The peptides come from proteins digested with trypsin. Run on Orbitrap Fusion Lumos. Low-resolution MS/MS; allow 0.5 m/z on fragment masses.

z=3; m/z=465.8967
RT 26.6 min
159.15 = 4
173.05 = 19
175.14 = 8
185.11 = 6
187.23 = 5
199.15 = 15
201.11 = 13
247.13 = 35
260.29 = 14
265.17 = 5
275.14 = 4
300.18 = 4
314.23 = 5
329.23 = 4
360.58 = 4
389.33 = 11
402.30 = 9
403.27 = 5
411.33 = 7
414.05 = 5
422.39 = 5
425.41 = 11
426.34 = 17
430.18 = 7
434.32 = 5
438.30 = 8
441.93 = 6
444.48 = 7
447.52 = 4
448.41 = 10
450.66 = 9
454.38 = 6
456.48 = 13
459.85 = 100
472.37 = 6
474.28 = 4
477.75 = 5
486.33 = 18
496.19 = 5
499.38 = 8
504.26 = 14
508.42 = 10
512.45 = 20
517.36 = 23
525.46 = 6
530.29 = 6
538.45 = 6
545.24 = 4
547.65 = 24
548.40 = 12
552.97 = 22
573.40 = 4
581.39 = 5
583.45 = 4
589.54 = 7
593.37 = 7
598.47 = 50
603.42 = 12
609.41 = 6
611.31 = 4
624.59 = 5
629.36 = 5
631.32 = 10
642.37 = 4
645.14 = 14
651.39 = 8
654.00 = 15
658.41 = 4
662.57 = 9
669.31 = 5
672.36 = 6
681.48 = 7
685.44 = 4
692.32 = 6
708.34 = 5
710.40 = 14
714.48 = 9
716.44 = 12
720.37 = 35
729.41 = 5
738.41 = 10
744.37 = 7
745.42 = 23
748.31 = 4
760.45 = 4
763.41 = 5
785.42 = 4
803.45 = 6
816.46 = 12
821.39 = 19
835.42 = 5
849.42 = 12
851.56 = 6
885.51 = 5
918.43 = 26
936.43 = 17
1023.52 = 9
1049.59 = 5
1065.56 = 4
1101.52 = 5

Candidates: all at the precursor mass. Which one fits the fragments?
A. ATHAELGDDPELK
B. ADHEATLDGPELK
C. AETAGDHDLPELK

Final answer: C, AETAGDHDLPELK. Tally of matched b and y ions: 8 for A, 10 for B and 16 for C.

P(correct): 0.99
Matched peaks:
173.05,a2
201.11,b2
260.29,y2
389.33,y3
426.34,y7++
430.18,b5
459.85,parent-H2O+++
486.33,y4
504.26,b10++
512.45,y9++
545.24,b6
547.65,y10++
581.39,y5-H2O
598.47,y11++
654.00,y12-H2O++
714.48,y6
851.56,y7
1023.52,y9